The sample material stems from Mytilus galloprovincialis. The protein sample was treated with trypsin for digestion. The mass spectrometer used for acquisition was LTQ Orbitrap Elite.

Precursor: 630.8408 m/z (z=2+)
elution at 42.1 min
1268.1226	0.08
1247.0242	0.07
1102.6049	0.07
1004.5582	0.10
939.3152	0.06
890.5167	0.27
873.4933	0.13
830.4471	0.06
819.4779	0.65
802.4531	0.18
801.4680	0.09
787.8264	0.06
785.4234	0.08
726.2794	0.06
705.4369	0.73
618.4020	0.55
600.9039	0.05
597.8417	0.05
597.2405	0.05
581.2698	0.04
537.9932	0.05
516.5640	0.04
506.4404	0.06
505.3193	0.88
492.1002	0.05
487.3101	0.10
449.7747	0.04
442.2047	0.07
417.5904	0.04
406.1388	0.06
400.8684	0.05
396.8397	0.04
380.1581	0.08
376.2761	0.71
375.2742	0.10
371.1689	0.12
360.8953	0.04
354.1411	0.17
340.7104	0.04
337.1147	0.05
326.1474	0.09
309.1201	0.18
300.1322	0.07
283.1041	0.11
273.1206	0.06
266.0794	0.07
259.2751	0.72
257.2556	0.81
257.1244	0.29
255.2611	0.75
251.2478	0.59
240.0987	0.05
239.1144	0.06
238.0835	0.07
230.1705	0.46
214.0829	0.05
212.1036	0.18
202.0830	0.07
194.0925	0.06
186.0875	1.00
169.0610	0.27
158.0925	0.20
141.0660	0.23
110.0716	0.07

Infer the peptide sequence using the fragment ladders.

The neutral mass of the precursor (m/z 630.8408, 2+) is 1259.667 Da.

Reading from the C-terminal end, the y series starts at water plus a proton (19.018):
y1 376.2761: +357.2583 = K(+229.16)
y2 505.3193: +129.0432 = E
y3 618.4020: +113.0827 = L/I
y4 705.4369: +87.0349 = S
y5 819.4779: +114.0410 = N
y6 890.5167: +71.0388 = A
y7 1004.5582: +114.0415 = N
Delta (MH+ - last y): 256.12 = possibly Q + Q

b ions: N-terminus first, starting mass one proton (1.007):
b2 186.0875: +185.0802 = possibly A + N, or G + Q (order not shown)
b3 257.1244: +71.0369 = A
b4 371.1689: +114.0445 = N
b5 442.2047: +71.0358 = A

These steps get as far as [185.0802 Da]ANANSLEK(+229.16), leaving the gaps open. Any L could be I.

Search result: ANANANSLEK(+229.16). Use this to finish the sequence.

AN weighs 185.080, for the gap of 185.0802.
Its calculated mass is 1259.667 Da, and the precursor gives 1259.667.

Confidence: 0.99
Matched peaks:
- 186.0875: b2
- 505.3193: y2
- 705.4369: y4
- 376.2761: y1
- 819.4779: y5
- 618.4020: y3
- 230.1705: tag ion
- 257.1244: b3
- 169.0610: b2-NH3
- 890.5167: y6
- 158.0925: a2
- 802.4531: y5-NH3
- 354.1411: b4-NH3
- 873.4933: y6-NH3
- 371.1689: b4
- 487.3101: y2-H2O
- 1004.5582: y7
- 801.4680: y5-H2O
- 202.0830: internal-NS
- 442.2047: b5
- 300.1322: internal-NAN
- 239.1144: b3-H2O
- 273.1206: internal-ANS
- 240.0987: b3-NH3